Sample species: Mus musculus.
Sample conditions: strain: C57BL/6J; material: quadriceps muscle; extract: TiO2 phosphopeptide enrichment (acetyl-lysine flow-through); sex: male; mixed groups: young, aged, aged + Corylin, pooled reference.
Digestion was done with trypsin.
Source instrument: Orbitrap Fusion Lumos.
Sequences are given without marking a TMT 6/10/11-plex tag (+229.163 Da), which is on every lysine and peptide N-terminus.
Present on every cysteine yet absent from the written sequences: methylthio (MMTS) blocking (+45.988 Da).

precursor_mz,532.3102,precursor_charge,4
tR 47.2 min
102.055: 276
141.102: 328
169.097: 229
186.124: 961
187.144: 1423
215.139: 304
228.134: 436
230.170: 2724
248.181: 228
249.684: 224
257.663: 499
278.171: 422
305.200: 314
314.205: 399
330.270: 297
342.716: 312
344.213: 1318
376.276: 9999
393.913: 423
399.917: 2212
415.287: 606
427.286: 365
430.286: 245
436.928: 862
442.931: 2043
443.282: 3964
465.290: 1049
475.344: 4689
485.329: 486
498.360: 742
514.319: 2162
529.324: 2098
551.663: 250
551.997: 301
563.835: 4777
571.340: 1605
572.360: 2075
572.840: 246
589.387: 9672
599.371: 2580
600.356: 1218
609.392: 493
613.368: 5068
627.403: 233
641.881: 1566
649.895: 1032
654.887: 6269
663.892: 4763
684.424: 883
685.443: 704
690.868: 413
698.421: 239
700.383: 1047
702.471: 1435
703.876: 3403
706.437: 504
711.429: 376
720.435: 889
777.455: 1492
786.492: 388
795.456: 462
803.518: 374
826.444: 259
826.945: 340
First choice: NVAGEKS[Phospho]VTINVK, 99%
Modifications: phosphorylation on S7
Chemical formula: C82[13C]12H164N20[15N]3O29P
Precursor error: +0.0 ppm
Species: Mus musculus
Residues whose order the peaks leave open: S7-V8
What each peak is:
102.055,Imm-E
187.144,TI-CO internal
215.139,TI internal
228.134,IN internal
230.170,whole tag
314.205,VTI internal
344.213,b1
376.276,y1
415.287,a2
443.282,b2
475.344,y2
514.319,b3
529.324,b6++
563.835,b7-H3PO4++
571.340,b4
572.360,y3-NH3
589.387,y3
613.368,b8-H3PO4++
663.892,b9-H3PO4++
685.443,y4-NH3
700.383,b5
702.471,y4
703.876,b9-H2O++
720.435,b10-H3PO4++
777.455,b11-H3PO4++
786.492,y5-NH3
803.518,y5
826.444,b11++
826.945,b11++ isotope